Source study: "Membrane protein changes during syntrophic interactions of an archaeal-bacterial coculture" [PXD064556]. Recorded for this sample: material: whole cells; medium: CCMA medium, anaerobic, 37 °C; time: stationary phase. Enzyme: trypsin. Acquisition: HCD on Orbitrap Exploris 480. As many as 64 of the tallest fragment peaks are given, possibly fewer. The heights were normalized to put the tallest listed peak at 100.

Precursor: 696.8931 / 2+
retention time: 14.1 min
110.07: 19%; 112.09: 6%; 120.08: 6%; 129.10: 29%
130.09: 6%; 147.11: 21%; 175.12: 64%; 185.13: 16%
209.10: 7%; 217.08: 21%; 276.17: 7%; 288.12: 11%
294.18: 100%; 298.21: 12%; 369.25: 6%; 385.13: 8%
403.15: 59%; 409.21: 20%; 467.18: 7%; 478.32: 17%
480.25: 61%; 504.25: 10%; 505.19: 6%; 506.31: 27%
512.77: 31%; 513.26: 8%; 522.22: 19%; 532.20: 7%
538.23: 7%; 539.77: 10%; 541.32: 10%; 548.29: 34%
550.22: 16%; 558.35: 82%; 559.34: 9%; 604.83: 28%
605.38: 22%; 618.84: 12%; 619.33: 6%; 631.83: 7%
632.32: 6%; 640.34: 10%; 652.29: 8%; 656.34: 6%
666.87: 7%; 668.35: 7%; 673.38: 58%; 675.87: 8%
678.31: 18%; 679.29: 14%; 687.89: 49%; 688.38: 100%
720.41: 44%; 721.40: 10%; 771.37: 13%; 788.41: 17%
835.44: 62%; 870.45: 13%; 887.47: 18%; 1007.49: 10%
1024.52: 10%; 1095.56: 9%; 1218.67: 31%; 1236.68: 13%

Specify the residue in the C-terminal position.
Residue: arginine (R).

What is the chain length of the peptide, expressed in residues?
Peptide length = 13 residues.

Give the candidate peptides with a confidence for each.
LAIAHVDDAGVRR, near certain, 99%

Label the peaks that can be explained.
110.07 = Imm-H, 112.09 = Imm-R-NH3, 175.12 = y1, 185.13 = b2, 209.10 = internal-AH, 298.21 = b3, 409.21 = b8-H2O++, 478.32 = a5, 506.31 = b5, 512.77 = y9++, 539.77 = y10-NH3++, 541.32 = y5-NH3, 548.29 = y10++, 558.35 = y5, 604.83 = y11++, 605.38 = b6, 673.38 = y6, 687.89 = prec-H2O++, 688.38 = prec-NH3++, 720.41 = b7, 771.37 = y7-NH3, 788.41 = y7, 835.44 = b8, 870.45 = y8-NH3, 887.47 = y8, 1218.67 = b12

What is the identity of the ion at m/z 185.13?
The signal at m/z 185.13 is annotated b2: the first 2 residues (LA), charge 1+.

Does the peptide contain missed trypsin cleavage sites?
Cleavage did not occur after R12; the total is 1.